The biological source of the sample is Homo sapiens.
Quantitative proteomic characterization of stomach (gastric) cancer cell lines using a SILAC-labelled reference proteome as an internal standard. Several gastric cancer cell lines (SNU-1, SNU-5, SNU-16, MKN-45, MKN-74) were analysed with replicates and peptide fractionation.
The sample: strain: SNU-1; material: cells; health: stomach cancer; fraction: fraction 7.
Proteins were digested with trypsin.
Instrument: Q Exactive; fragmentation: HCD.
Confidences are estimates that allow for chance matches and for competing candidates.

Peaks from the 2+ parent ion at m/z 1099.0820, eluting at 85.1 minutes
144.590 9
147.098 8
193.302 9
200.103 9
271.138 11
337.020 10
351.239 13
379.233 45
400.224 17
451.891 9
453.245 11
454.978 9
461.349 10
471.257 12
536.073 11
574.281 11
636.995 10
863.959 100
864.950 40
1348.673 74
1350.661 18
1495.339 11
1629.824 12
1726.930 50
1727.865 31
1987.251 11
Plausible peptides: {"TVQAAPPALPGPPGAPVNMYSR[Label:13C(6)]": 0.60}
Explained peaks:
863.959	y(17)^2
1348.673	y(13)
1726.930	y(17)
379.233	PPAL internal
400.224	b(4)
1629.824	y(16)
471.257	b(5)
453.245	b(5)-18
271.138	QAA internal
200.103	QA internal